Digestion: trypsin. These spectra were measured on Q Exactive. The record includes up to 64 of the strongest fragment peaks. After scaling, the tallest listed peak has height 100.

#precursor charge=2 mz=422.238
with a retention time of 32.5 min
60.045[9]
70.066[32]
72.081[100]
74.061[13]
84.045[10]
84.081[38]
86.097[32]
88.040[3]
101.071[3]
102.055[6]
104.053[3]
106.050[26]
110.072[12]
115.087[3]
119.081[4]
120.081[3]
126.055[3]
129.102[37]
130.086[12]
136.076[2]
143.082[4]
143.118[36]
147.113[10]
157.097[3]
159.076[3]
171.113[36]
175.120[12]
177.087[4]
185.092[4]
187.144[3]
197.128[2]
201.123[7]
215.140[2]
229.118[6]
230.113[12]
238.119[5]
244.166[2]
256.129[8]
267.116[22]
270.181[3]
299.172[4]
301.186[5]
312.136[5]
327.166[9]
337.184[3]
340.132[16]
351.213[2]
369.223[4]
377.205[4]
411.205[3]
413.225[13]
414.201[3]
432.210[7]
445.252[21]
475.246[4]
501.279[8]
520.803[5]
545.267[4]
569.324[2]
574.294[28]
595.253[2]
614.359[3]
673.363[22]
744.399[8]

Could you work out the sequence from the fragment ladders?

Neutral mass 842.461 Da (precursor m/z 422.238, 2+).

y series, read from the C-terminus, starting from water plus a proton (19.018):
y1 175.120: +156.102 = R
y? 445.252: +270.132 = possibly N + R
y? 574.294: +129.042 = E
y? 673.363: +99.069 = V
y? 744.399: +71.036 = A
Delta (MH+ - last y): 99.07 = V

Take a proton (1.007) as the start and read the b series from the N-terminus:
b2 171.113: +170.106 = possibly A + V, or G + L/I
b3 270.181: +99.068 = V

These steps get as far as VAVE<270.132>R, leaving the gaps open.

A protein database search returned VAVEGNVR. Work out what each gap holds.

The gap of 270.132 is GNV, calculated 270.133.
The whole peptide comes to 842.461 Da, against 842.461 measured.

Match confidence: 98%
Peak identities:
  175.120 y1
  445.252 y4
  574.294 y5
  673.363 y6
  337.184 y6++
  744.399 y7
  171.113 b2
  270.181 b3
  143.118 a2
  72.081 immonium V
  84.045 immonium E-H2O
  102.055 immonium E